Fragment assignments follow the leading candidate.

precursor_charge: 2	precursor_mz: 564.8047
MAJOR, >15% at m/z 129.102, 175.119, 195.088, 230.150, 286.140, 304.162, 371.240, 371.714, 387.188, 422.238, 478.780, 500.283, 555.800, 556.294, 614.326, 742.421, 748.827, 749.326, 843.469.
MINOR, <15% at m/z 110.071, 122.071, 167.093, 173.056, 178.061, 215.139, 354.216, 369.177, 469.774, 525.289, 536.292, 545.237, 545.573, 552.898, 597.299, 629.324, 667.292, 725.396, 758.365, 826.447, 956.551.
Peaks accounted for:
175.119 y1 +R
371.240 y3 +PV
500.283 y4 +E
614.326 y5 +N
742.421 y6 +K
371.714 y6^2+
843.469 y7 +T
422.238 y7^2+
956.551 y8 +L
478.780 y8^2+
536.292 y9^2+ +D
173.056 b2 +GD
286.140 b3 +L
387.188 b4 +T
629.324 b6 +KN
758.365 b7 +E
354.216 y3-17
597.299 y5-17
725.396 y6-17
826.447 y7-17
469.774 y8-18^2+
369.177 b4-18
555.800 prec-18^2+
556.294 prec-17^2+
215.139 LT internal
230.150 TK internal
Best match: GDLTKNEPVR, probability 99%
Modified residues: none
Elemental formula: C47H81N15O17
Intensity explained: 74%
Bonds covered: 8 of 9
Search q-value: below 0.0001
Protein's organism: Akkermansia muciniphila

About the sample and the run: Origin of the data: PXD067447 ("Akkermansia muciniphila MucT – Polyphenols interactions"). Source species: Akkermansia muciniphila ATCC BAA-835. Experimental condition: strain: MucT (ATCC BAA-835); material: cells; medium: basal medium; treatment: vehicle control; time: 12 h. Proteolysis was carried out with trypsin. MS/MS on Orbitrap Exploris 480, fragmentation by HCD.